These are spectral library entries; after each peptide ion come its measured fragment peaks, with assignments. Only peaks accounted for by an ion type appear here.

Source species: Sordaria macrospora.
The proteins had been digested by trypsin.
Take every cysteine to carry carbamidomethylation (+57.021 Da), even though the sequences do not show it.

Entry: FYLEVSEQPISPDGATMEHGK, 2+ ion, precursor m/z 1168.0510
243.134 12 int. LE
277.154 3 int. YL
283.144 14 a2
311.138 27 b2
341.192 8 y3
345.140 5 int. SEQ
406.197 9 int. YLE
424.223 13 b3
470.236 4 y4
525.271 6 a4
553.266 21 b4
601.272 4 y5
624.340 7 a5
652.331 11 b5
702.321 8 y6
721.349 4 b6-H2O
739.362 5 b6
830.381 25 y8
850.396 5 b7-H2O
868.405 5 b7
996.466 7 b8
1042.461 40 y10
1129.493 35 y11
1242.582 3 y12
1321.613 8 y13-H2O
1339.629 100 y13
1450.673 12 y14-NH3
1451.665 14 y14-NH3+i
1596.717 3 y15
1666.737 4 y16-NH3
1683.769 18 y16
1911.861 3 y18
How sure: secure, 99%

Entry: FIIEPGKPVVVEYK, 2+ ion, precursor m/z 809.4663
120.081 22 immonium F
129.102 24 y1-H2O
136.076 8 immonium Y
147.113 13 y1
186.124 11 int. GK
215.139 9 int. IE-CO
233.165 86 a2
243.135 17 int. IE
261.160 100 b2
283.177 34 int. PGK
310.177 31 y2
374.244 30 b3
421.208 6 y3-H2O
439.221 6 y3
503.287 10 b4
538.286 6 y4
578.364 9 int. PGKPVV
614.344 4 y11-NH3^2
833.473 16 y7
1115.650 28 y10
1227.668 6 y11-NH3
1228.671 7 y11-NH3+i
How sure: secure, 99%